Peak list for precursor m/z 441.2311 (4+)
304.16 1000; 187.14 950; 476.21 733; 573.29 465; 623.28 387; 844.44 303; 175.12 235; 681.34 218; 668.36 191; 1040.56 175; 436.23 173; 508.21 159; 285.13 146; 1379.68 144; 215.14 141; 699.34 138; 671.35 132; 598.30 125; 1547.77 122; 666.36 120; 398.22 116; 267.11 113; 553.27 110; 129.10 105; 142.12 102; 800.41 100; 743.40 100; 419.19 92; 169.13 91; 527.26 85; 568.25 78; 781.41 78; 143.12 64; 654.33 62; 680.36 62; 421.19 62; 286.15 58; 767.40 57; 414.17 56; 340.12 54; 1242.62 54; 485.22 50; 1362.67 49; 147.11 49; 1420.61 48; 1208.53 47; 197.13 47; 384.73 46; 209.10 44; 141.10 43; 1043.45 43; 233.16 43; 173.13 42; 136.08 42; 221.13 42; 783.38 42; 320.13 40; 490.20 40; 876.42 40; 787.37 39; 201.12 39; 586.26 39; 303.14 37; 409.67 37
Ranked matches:
1) TLPAHSDPVTAVHFNR | 0.99
Mods: none; Elemental formula: C78H120N24O23; Calculated monoisotopic mass: 1760.8958 Da; Precursor mass error: -0.3 ppm; Bond coverage: 10 of 15; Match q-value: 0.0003; From protein: WDR5-like beta-propeller domain-containing protein (NEMVEDRAFT_v1g237480, A7SSL6); Protein positions: 186-201; Protein's organism: Nematostella vectensis; Measured neutral mass: 1760.895 Da
Matched peaks: b(6)^2+ 304.16, a(2) 187.14, y(4) 573.29, y(7) 844.44, y(1) 175.12, y(12)-H2O^2+ 681.34, y(9) 1040.56, y(3) 436.23, int(PAHSD) 508.21, int(HF) 285.13, y(12) 1379.68, b(2) 215.14, y(14) 1547.77, y(6) 743.40, int(HSD) 340.12, y(11) 1242.62, b(2)-H2O 197.13, int(AH) 209.10, int(VT-CO) 173.13, int(VT) 201.12

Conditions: Organism of origin: Nematostella vectensis. Peptides were generated by digestion with trypsin. Spectra were acquired on Q Exactive. Fragments with a clear isotope pattern were recalculated as singly charged ions.